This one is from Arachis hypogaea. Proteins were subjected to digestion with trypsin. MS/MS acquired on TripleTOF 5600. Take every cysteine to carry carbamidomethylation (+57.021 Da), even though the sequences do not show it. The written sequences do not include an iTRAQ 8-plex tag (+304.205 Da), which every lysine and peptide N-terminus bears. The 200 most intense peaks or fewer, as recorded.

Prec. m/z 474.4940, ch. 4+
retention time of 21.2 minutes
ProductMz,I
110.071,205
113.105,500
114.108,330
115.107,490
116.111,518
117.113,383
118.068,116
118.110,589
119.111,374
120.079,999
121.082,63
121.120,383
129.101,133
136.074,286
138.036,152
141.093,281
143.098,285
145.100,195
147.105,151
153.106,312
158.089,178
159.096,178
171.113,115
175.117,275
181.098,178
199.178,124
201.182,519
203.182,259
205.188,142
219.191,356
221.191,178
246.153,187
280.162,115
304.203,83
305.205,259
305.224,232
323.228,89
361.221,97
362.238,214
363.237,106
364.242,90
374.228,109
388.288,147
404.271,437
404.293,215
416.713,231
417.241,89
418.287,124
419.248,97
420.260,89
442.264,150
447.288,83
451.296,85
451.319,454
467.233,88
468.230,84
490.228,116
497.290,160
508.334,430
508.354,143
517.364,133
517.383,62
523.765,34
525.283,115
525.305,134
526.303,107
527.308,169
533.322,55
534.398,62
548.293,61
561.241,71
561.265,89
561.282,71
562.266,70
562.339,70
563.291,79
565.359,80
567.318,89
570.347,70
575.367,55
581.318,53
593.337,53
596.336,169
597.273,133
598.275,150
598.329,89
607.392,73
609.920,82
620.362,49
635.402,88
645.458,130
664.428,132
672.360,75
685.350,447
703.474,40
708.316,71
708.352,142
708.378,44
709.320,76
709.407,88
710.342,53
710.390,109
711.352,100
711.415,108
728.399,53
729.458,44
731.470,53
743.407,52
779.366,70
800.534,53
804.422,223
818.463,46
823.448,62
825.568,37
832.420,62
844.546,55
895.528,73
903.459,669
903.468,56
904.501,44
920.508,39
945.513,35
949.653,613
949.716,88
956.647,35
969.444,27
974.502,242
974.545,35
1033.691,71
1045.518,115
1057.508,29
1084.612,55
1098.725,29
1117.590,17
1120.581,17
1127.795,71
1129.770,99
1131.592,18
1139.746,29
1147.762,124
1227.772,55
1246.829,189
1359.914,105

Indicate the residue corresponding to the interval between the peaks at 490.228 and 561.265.
Peak-to-peak difference 71.037; matches alanine (A), residue mass 71.037.

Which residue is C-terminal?
R = arginine.

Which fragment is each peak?
  110.07 imm. H
  113.11 reporter
  114.11 reporter
  115.11 reporter
  116.11 reporter
  117.11 reporter
  118.11 reporter
  119.11 reporter
  121.12 reporter
  158.09 y1-NH3
  175.12 y1
  246.15 y2
  416.71 b5^2
  442.26 b1
  490.23 y4
  561.27 y5
  597.27 y12-NH3^2
  685.35 b4
  708.32 y6
  779.37 y7
  804.42 a5
  832.42 b5
  903.46 b6
  974.50 b7
  1045.52 b8

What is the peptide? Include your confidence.
HAGDFAAAAAFADEAR
Probability: 99%

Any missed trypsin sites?
None present.

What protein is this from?
N-alpha-acetyltransferase (Ahy_B09g094773, A0A444XCT0), residues 426 to 441 (other genes whose proteins hold it: 1).